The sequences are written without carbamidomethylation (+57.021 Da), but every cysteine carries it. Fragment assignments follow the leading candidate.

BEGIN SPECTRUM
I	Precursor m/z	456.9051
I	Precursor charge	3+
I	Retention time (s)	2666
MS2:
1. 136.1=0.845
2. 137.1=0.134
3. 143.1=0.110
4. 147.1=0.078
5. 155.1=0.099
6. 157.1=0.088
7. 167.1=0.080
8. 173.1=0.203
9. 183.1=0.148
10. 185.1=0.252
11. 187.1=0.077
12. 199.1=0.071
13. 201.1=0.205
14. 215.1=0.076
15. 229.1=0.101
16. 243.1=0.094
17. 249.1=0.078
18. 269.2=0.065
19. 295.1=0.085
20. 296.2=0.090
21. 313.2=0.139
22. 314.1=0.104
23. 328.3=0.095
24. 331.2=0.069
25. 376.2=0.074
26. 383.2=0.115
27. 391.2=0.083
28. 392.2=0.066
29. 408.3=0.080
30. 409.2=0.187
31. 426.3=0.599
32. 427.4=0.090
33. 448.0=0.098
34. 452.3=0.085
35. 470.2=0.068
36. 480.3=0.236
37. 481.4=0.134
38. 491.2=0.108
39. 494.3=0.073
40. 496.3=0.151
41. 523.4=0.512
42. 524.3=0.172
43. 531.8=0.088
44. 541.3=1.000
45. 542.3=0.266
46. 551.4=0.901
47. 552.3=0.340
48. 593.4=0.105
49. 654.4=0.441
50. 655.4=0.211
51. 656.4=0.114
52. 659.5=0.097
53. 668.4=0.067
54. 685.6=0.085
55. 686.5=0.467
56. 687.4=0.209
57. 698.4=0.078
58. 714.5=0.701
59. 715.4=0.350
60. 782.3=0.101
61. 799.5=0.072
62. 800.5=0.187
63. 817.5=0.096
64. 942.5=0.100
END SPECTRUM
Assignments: 800.5 (y7), 496.3 (y4), 383.2 (y3), 143.1 (b2), 155.1 (y1), 269.2 (y2)
Hits:
  AALEALGSCLNNK[+8.0142] (65%)
  none of these (35%)
Measured neutral mass: 1367.693 Da

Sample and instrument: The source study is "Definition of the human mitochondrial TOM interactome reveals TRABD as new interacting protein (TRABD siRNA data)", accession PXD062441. Origin (species): Homo sapiens. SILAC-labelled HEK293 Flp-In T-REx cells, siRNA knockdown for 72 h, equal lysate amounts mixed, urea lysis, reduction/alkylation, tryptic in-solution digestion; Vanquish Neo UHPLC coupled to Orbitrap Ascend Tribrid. Conditions of this sample: strain: HEK293 Flp-In T-REx; material: whole cell lysate; medium: SILAC DMEM high glucose with 10% dialyzed FBS; time: 72 h after siRNA transfection; silac mix: TRABD siRNA versus non-targeting siRNA. Proteolysis was carried out with trypsin. Instrument = Orbitrap Ascend; fragmentation = HCD. Fragments were measured at unit resolution, so match them within 0.5 m/z.